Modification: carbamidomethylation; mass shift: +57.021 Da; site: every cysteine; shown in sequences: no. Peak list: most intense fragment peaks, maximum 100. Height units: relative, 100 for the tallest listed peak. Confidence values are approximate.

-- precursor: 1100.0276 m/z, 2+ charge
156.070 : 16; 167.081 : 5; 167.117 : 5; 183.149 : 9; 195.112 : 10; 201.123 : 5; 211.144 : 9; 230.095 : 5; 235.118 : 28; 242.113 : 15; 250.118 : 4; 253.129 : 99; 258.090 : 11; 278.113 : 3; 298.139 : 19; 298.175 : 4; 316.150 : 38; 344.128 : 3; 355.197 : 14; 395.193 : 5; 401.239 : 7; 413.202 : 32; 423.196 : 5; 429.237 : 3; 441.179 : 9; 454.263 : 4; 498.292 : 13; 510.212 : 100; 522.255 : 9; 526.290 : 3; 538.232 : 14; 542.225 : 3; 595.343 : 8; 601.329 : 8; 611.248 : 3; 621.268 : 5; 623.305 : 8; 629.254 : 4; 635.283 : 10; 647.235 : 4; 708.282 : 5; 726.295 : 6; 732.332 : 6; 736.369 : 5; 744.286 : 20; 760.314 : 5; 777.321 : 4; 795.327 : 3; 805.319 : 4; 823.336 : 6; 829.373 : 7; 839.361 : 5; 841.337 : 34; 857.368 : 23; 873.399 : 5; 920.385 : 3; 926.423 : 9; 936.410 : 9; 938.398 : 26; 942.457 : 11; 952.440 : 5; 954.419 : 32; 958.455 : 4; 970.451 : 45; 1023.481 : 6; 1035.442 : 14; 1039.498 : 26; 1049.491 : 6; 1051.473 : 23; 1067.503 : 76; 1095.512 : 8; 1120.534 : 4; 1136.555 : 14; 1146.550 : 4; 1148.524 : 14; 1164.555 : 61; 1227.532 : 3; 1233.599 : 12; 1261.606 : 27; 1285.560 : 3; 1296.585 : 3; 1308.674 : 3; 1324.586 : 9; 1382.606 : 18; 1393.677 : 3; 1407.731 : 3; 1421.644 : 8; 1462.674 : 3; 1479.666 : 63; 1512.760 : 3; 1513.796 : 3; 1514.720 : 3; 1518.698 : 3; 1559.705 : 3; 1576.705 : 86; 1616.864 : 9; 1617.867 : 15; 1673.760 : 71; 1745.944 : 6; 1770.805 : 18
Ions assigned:
m/z 253.129: y2 +PH
m/z 510.212: y4 +PC
m/z 623.305: y5 +I
m/z 736.369: y6 +L
m/z 1039.498: y9 +TSD
m/z 1285.560: y11 +MD
m/z 1382.606: y12 +P
m/z 1479.666: y13 +P
m/z 1576.705: y14 +P
m/z 1673.760: y15 +P
m/z 1770.805: y16 +P
m/z 942.457: y17^2 +L
m/z 201.123: b2 +LS
m/z 316.150: b3 +D
m/z 429.237: b4 +L
m/z 526.290: b5 +P
m/z 1261.606: b12
m/z 235.118: y2-H2O
m/z 298.139: b3-H2O
m/z 401.239: a4
m/z 498.292: a5
m/z 167.117: internal-PP-CO
m/z 183.149: internal-LP-CO
m/z 195.112: internal-PP
m/z 211.144: internal-LP
m/z 230.095: internal-PC-CO
m/z 258.090: internal-PC
m/z 344.128: internal-PMD
m/z 413.202: internal-SDLP
m/z 441.179: internal-PPMD
m/z 538.232: internal-PPPMD
m/z 542.225: internal-PPMDT
m/z 635.283: internal-PPPPMD
m/z 647.235: internal-PMDTSD
Suggested sequence: LSDLPPPPPMDTSDLIPCPH, 0.99
Calculated monoisotopic mass: 2198.0388 Da
Precursor mass error: +0.8 ppm
Explained intensity: 53%
Bond coverage: 14 of 19
Protein match: C2HC/C3H-type domain-containing protein (g.35379, A0A1B6F175)
Residues: 317-336
Neutral mass: 2198.041 Da
Residues whose order the peaks leave open: L1-S2, M10-D11, S13-D14, P17-C18, P19-H20

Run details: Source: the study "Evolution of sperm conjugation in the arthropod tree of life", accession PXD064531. Conditions of this sample: organism: Cuerna striata; material: spermatostyles (pooled from several males); extract: SDS-PAGE gel slice, in-gel tryptic digest; fraction: gel slice 4. Cleavage enzyme: trypsin. Instrument | Orbitrap Fusion Lumos.